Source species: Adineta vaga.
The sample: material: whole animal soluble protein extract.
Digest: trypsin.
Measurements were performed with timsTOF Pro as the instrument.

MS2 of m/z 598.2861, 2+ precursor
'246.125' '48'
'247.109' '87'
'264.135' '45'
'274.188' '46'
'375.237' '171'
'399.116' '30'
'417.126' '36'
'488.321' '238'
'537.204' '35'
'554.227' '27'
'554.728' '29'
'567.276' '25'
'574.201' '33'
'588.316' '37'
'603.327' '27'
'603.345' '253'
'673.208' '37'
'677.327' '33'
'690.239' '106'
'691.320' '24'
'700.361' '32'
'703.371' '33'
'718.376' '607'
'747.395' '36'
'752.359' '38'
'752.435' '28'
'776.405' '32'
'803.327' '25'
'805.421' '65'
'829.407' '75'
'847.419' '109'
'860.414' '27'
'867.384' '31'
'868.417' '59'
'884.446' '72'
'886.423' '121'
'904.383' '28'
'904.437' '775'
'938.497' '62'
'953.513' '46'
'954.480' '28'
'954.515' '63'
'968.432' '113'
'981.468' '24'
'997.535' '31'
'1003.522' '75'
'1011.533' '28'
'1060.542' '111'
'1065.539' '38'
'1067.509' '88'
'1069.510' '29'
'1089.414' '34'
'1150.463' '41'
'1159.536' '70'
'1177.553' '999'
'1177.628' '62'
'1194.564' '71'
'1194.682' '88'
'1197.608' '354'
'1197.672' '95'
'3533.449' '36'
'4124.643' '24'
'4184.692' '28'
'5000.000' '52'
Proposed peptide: QYGEDDITVR [0.99]
Mods: none
Formula: C50H78N14O20
Calculated mass: 1194.5517 Da
Precursor mass error: +5.0 ppm
Explained intensity: 44%
Cleavages seen: 8 of 9
Order taken from the database: V9-R10
Peak annotations: 264.135 a2, 274.188 y2, 375.237 y3, 417.126 internal-GEDD, 488.321 y4, 603.345 y5, 690.239 b6-H2O, 700.361 y6-H2O, 718.376 y6, 803.327 b7-H2O, 829.407 y7-H2O, 847.419 y7, 886.423 y8-H2O, 904.437 y8, 1067.509 y9